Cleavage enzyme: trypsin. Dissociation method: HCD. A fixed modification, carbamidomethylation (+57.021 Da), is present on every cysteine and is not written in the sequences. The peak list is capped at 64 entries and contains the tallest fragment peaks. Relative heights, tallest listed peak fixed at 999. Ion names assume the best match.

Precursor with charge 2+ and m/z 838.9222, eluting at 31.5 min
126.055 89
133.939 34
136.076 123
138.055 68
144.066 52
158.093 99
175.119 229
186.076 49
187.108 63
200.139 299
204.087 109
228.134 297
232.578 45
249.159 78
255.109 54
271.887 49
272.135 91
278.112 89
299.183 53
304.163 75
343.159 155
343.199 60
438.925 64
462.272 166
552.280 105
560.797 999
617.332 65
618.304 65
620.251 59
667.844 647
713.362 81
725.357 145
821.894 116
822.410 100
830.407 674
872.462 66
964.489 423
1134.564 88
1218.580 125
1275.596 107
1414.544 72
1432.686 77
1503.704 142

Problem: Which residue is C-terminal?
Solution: Residue: arginine (R).

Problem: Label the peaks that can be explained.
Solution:
175.119,y1
617.332,y5
964.489,y8
560.797,y9++
618.304,y10++
667.844,y11++
725.357,y12++
228.134,b2
343.159,b3
713.362,b6
1275.596,b11
158.093,y1-NH3
272.135,y2-NH3
552.280,y9-NH3++
1218.580,y10-NH3
1432.686,y12-NH3
200.139,a2
830.407,prec-NH3++
136.076,immonium Y

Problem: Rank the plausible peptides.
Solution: NLDVDRPSYTNLNR
Reliability: 99%
Close rivals: none

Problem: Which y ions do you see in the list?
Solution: y1, y5, y8, y9, y10, y11 and y12.

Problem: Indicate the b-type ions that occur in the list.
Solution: b2, b3, b6 and b11.